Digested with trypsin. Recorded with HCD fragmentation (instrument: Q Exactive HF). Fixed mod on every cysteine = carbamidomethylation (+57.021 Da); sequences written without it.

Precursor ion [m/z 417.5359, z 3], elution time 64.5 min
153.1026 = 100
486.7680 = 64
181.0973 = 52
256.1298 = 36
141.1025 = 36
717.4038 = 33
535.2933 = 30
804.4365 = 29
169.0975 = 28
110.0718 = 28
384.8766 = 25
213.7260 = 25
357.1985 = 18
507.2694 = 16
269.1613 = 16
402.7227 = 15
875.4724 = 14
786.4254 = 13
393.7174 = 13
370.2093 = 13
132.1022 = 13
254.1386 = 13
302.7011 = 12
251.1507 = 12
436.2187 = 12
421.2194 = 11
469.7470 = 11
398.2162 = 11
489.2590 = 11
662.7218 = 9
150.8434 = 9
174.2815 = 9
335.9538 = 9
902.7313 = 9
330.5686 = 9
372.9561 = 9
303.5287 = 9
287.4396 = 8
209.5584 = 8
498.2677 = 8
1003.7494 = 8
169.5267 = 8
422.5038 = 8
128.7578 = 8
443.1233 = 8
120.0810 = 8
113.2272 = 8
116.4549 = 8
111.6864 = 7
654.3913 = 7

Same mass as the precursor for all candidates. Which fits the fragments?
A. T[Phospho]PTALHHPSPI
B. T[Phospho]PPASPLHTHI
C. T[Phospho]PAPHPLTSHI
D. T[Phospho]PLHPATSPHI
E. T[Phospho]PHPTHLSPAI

B

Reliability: almost certain, 99%
Identified fragments: y1+ 132.1022, y2+ 269.1613, y3+ 370.2093, y4+ 507.2694, y4++ 254.1386, y6+ 717.4038, y7+ 804.4365, y7++ 402.7227, y8+ 875.4724, y9++ 486.7680, y10++ 535.2933, y10+++ 357.1985, y2-H2O+ 251.1507, y4-H2O+ 489.2590, y7-H2O+ 786.4254, y7-H2O++ 393.7174, b2-H3PO4+ 181.0973, b5-H3PO4+ 436.2187, precursor-H3PO4+++ 384.8766, int. PA-CO 141.1025, int. PA 169.0975, int. PAS 256.1298, Imm-H 110.0718